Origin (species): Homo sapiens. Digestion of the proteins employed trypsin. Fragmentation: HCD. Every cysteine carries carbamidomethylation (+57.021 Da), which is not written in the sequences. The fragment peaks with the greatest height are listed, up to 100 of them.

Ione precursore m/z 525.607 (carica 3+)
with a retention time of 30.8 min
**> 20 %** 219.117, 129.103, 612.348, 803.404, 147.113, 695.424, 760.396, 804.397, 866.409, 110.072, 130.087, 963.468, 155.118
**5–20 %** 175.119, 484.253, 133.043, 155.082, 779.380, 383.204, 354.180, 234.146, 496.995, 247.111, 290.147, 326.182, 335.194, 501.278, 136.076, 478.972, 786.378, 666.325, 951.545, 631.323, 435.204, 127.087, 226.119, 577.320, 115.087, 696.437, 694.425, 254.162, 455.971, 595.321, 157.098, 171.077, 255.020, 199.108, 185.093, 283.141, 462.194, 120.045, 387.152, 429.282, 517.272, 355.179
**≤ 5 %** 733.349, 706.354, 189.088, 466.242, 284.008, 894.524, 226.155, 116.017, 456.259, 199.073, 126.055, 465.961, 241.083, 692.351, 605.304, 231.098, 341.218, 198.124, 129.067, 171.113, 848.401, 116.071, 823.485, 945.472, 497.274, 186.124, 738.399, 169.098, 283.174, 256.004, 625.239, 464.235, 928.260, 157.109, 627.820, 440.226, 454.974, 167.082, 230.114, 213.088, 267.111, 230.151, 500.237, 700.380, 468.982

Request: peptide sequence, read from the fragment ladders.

The precursor has m/z 525.607 and charge 3+, which gives a neutral mass of 1573.799 Da.

For the y series, read from the C-terminus and start from water plus a proton (19.018):
y1 147.113: +128.095 = K
y2 234.146: +87.033 = S
y3 335.194: +101.048 = T
y4 464.235: +129.041 = E
y5 577.320: +113.085 = L/I
y6 692.351: +115.031 = D
y7 779.380: +87.029 = S
y8 866.409: +87.029 = S
y9 963.468: +97.059 = P
Subtract the last y ion from the whole peptide (MH+): 611.34 = a stretch that the mass alone does not identify

For the b series, read from the N-terminus and start from a proton (1.007):
b2 254.162: +253.155 = tentatively P + R, order unknown
b3 383.204: +129.042 = E
b4 484.253: +101.049 = T
b5 612.348: +128.095 = K

That gives (253.155 Da)ETKPSSDLETSK; these steps do not settle the rest. L is written for L/I.

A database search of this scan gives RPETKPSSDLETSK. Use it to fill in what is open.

253.155: RP, 253.154 by calculation
Calculated mass 1573.795 Da; observed 1573.799 Da.

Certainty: 99%
Assignments:
y1: 147.113
y2: 234.146
y3: 335.194
y4: 464.235
y5: 577.320
y6: 692.351
y7: 779.380
y8: 866.409
y9: 963.468
b2: 254.162
b3: 383.204
b4: 484.253
b5: 612.348
y1-18: 129.103
y1-17: 130.087
y8-18: 848.401
b4-18: 466.242
b5-17: 595.321
a4: 456.259
PSSD internal: 387.152
PSSDL internal: 500.237